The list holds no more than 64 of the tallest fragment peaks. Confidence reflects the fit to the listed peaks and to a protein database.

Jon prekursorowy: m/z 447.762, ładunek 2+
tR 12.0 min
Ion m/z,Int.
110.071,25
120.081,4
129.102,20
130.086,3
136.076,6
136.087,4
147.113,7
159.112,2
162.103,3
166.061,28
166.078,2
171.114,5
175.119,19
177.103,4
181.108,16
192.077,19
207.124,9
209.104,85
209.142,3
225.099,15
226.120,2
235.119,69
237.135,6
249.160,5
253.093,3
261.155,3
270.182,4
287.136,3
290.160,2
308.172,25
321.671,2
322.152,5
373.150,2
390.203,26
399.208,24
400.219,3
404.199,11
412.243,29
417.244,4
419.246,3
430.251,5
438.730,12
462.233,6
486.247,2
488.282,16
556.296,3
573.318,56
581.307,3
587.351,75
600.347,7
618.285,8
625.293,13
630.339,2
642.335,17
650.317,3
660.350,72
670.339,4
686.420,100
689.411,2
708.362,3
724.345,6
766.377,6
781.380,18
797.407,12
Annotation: 175.119 -> y1 +R, 417.244 -> y3 +LE, 488.282 -> y4 +A, 587.351 -> y5 +V, 686.420 -> y6 +V, 412.243 -> y7(2+) +H, 209.104 -> b2 +AH, 308.172 -> b3 +V, 287.136 -> y2-17, 400.219 -> y3-17, 290.160 -> b3-18, 181.108 -> a2, 209.142 -> HV-28 internal, 237.135 -> HV internal, 110.071 -> imm. H
ID: AHVVALER, 99%
Modifications: none; Formula: C39H67N13O11; Monoisotopic mass: 893.5083 Da; Bond coverage: 6 of 7; Source protein: UDP-glucose 4-epimerase (Celly_1621, F0RAA1); Location: 243-250; Organism: Cellulophaga lytica
Another precursor seems to contribute: IGVYSNNK, charge 2, m/z 447.74; its peaks: 147.113 -> y1, 171.114 -> b2, 261.155 -> y2, 270.182 -> b3, 462.233 -> y4, 625.293 -> y5, 781.380 -> y7

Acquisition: Species in the dataset: Cellulophaga lytica and Pseudosulfitobacter pseudonitzschiae. Conditions of this sample: material: cells from agar colonies; medium: RMAR agar (1.2% agar). Digested with trypsin. Fragment spectra were generated by HCD and measured on Orbitrap Exploris 480.